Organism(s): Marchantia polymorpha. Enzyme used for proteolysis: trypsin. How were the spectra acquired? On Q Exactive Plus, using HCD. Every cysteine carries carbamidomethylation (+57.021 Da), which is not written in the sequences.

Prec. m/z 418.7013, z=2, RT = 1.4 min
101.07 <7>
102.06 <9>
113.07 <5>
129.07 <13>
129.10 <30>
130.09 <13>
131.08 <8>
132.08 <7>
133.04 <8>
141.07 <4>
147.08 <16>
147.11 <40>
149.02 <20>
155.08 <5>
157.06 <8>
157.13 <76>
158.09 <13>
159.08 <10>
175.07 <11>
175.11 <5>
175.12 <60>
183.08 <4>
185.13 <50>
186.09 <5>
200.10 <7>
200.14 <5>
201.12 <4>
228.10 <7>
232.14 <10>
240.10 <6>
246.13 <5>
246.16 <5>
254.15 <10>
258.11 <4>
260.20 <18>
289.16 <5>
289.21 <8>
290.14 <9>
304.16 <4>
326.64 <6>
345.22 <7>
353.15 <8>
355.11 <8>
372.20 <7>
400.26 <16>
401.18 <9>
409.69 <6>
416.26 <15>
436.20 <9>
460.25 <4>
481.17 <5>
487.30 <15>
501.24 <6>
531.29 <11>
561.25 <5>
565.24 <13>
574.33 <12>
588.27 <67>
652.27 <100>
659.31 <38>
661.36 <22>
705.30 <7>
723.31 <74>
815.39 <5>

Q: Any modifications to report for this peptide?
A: Yes, modified as follows: oxidation on M5.

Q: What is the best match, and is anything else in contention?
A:
#1 IASEM[+15.9949]NR (99%)

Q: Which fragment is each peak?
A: 102.06 [Imm-E] | 131.08 [int. AS-CO] | 141.07 [int. AS-H2O] | 157.13 [a2] | 158.09 [y1-NH3] | 159.08 [int. AS] | 175.12 [y1] | 185.13 [b2] | 254.15 [b3-H2O] | 289.16 [y2] | 326.64 [y5(2+)] | 353.15 [y6-H2O(2+)] | 372.20 [y3-CH4SO] | 409.69 [parent-H2O(2+)] | 436.20 [y3] | 501.24 [y4-CH4SO] | 565.24 [y4] | 588.27 [y5-CH4SO] | 652.27 [y5] | 659.31 [y6-CH4SO] | 705.30 [y6-H2O] | 723.31 [y6]

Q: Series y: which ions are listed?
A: y1, y2, y3, y4, y5 and y6.